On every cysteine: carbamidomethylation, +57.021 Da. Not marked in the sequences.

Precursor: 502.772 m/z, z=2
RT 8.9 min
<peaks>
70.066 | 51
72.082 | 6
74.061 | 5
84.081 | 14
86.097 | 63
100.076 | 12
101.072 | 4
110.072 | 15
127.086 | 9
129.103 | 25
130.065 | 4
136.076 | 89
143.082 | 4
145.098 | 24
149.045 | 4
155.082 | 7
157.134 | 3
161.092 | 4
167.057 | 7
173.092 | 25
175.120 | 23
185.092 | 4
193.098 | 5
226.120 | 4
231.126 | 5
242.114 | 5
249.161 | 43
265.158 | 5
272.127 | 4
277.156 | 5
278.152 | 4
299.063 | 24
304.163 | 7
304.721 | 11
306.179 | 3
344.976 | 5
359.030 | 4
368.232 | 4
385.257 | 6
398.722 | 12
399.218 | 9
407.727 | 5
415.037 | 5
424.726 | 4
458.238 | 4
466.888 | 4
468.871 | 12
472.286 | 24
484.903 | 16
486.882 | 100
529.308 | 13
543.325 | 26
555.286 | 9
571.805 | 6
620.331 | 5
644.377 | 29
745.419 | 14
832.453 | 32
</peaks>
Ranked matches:
  ATSTTASPLR (0.99)
Modifications: none
Chemical formula: C41H73N13O16
Calculated mass: 1003.5298 Da
Matched intensity: 39%
Bonds covered: 7 of 9
Protein: Prolyl hydroxylase EGLN2 (EGLN2, Q96KS0)
Residues the ladder does not order: A1-T2, P8-L9
Annotation: y1 = 175.120, y3 = 385.257, y4 = 472.286, y5 = 543.325, y6 = 644.377, y7 = 745.419, y8 = 832.453, b2 = 173.092, y3-17 = 368.232, y8-18(2+) = 407.727, b2-18 = 155.082, b3-18 = 242.114, a2 = 145.098, immonium P = 70.066, immonium T = 74.061, immonium L/I = 86.097

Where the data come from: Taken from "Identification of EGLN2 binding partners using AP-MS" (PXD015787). Derived from Homo sapiens. Conditions of this sample: material: cell lysate GST pull-down; extract: GST affinity purification, tryptic peptides. The proteins were cleaved with trypsin. Instrument = Q Exactive; fragmentation = HCD.